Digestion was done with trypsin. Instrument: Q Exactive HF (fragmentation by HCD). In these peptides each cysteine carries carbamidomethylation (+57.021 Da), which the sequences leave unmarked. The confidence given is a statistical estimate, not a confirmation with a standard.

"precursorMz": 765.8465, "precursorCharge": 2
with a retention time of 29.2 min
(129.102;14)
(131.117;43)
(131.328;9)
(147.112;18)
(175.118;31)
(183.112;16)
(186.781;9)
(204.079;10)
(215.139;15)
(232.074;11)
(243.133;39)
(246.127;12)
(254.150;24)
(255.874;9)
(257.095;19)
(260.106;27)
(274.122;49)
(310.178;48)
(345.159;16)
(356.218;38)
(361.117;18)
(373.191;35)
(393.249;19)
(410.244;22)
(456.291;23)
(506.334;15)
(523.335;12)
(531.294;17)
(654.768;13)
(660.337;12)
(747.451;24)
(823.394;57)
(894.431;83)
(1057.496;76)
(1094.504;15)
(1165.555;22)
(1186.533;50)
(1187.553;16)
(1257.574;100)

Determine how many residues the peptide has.
It has 12 residues.

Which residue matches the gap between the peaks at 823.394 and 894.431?
The gap comes to 71.037. The residue that fits is alanine (A), residue mass 71.037.

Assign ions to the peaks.
175.118 (y1), 204.079 (int. CA-CO), 232.074 (int. CA), 246.127 (a2), 274.122 (b2), 345.159 (b3), 361.117 (int. CAE), 660.337 (y5), 823.394 (y6), 894.431 (y7), 1057.496 (y8), 1186.533 (y9), 1257.574 (y10)

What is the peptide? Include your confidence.
LCAEYAYEQVER (confidence 0.99)

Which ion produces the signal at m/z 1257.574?
m/z: 1257.574 | Ion: y10 | Description: the last 10 residues (AEYAYEQVER), charge 1+

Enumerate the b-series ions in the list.
b2 and b3.

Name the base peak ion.
The identity of the m/z 1257.574 peak is y10: the last 10 residues (AEYAYEQVER), charge 1+.

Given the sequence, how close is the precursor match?
Since the calculated m/z is 765.8483, the error works out to -2.3 ppm.